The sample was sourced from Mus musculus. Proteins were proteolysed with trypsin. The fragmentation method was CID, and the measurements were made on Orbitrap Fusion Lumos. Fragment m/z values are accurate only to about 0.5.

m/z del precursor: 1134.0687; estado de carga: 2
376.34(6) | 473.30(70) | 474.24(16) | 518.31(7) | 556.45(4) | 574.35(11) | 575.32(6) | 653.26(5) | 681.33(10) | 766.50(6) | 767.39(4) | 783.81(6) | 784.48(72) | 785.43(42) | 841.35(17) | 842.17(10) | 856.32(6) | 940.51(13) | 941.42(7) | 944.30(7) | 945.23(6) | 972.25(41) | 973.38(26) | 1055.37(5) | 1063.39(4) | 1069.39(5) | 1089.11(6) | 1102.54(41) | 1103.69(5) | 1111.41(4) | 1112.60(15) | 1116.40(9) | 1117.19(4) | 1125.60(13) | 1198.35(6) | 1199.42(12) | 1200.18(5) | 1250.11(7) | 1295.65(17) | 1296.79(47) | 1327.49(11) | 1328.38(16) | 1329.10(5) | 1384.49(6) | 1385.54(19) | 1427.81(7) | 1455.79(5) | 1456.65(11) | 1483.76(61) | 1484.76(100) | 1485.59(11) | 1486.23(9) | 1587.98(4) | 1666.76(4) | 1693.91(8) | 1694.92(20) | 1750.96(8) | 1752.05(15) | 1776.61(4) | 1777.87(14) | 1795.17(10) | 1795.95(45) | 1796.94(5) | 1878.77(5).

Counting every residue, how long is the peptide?
The peptide is 15 residues long.

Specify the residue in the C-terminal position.
K (lysine).

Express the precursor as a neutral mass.
Neutral mass = 2 × (m/z − 1.00728) = 2266.123 Da.

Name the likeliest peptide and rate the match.
(+229.16)-C(+57.02)QYC(+57.02)MPEEGVPLTPK(+229.16) (almost certain)

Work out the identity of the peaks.
y1 (376.34), y2 (473.30), y2 iso1 (474.24), b2 (518.31), y3-H2O (556.45), y3 (574.35), a3 (653.26), b3 (681.33), y5-H2O (766.50), y5 (784.48), y5 iso1 (785.43), b4 (841.35), b4 iso1 (842.17), y7 (940.51), y7 iso1 (941.42), a5 (944.30), b5 (972.25), b5 iso1 (973.38), b6 (1069.39), b7 (1198.35), y10 (1295.65), b8 (1327.49), b9 (1384.49), b10 (1483.76), b12 (1693.91), b13-NH3 (1777.87)

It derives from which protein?
Molybdenum cofactor biosynthesis protein 1 (Mocs1, Q5RKZ7), residues 84 to 98.

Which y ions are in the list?
y1, y2, y3, y5, y7 and y10.